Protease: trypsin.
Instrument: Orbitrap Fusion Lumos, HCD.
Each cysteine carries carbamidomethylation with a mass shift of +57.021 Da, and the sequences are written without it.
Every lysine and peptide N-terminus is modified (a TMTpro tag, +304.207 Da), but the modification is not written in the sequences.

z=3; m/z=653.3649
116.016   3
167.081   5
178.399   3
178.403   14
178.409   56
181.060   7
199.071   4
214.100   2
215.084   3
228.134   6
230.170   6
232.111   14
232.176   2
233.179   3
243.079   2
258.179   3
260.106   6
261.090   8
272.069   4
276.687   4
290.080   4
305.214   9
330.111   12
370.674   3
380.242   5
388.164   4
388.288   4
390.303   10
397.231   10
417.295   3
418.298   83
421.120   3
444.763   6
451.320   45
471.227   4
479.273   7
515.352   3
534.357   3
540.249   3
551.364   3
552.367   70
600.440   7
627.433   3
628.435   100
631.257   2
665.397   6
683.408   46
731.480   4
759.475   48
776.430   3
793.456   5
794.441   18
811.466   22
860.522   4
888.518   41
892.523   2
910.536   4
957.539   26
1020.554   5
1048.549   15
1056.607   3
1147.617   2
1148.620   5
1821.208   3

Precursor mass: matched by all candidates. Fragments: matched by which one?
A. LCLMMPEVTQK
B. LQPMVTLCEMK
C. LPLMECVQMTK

C, namely LPLMECVQMTK.

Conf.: 0.99
Assigned peaks: internal VQ = 228.134, internal CV-CO = 232.111, internal ME-H2O = 243.079, internal CV = 260.106, internal ME = 261.090, internal EC-H2O = 272.069, y2^2 = 276.687, internal EC = 290.080, intact tag = 305.214, internal CVQ = 388.164, a1 = 390.303, y4-H2O^2 = 397.231, b1 = 418.298, internal MEC = 421.120, y1 = 451.320, internal PLME = 471.227, b2 = 515.352, y2-H2O = 534.357, y2 = 552.367, a3 = 600.440, b3 = 628.435, internal PLMEC = 631.257, y3-H2O = 665.397, y3 = 683.408, a4 = 731.480, b4 = 759.475, y4-H2O = 793.456, y4-NH3 = 794.441, y4 = 811.466, a5 = 860.522, b5 = 888.518, y5-H2O = 892.523, y5 = 910.536, a6 = 1020.554, b6 = 1048.549, b7 = 1147.617